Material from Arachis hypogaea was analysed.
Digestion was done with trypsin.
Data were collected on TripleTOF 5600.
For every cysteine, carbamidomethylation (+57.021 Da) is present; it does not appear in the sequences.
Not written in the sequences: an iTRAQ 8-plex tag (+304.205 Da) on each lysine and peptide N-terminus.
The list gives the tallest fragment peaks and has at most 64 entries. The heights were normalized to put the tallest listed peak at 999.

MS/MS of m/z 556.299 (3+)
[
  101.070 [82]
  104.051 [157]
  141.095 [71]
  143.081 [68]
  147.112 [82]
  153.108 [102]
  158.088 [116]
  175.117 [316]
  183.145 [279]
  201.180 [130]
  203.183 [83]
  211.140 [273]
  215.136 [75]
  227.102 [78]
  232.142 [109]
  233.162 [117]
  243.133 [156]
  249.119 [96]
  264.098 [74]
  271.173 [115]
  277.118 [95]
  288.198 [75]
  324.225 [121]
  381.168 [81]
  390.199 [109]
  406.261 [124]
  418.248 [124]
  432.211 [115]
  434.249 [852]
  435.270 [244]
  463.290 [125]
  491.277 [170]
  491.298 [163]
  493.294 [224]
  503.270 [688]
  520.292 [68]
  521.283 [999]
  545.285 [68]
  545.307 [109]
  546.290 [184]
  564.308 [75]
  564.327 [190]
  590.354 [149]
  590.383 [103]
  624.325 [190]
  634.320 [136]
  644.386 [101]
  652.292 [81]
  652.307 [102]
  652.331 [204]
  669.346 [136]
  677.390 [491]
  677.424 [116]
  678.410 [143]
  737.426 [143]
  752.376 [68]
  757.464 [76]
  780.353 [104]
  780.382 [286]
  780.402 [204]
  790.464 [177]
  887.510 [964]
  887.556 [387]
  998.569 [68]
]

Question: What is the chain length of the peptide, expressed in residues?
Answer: Residue count: 11.

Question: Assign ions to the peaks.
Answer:
175.117	y1 +R
288.198	y2 +L
435.270	y3 +F
564.308	y4 +E
677.390	y5 +L
790.464	y6 +L
887.556	y7 +P
434.249	b1 +E
521.283	b2 +S
652.331	b3 +M
780.382	b4 +Q
158.088	y1-17
271.173	y2-17
418.248	y3-17
546.290	y4-18
998.569	y8-17
503.270	b2-18
634.320	b3-18
406.261	a1
493.294	a2
624.325	a3
752.376	a4
183.145	internal PL-28
211.140	internal PL
215.136	internal LE-28
243.133	internal LE
249.119	internal EF-28
277.118	internal EF
324.225	internal PLL
390.199	internal LEF
101.070	imm. Q
104.051	imm. M

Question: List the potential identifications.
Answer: {"ESMQPLLEFLR": 0.99}

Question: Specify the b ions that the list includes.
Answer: b1, b2, b3 and b4.

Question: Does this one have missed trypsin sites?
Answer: Zero.

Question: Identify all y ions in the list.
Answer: y1, y2, y3, y4, y5, y6 and y7.

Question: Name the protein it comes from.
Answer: Sucrose synthase (Ahy_B03g065216, A0A445A116), residues 170 to 180; it is shared, with other genes numbering 3.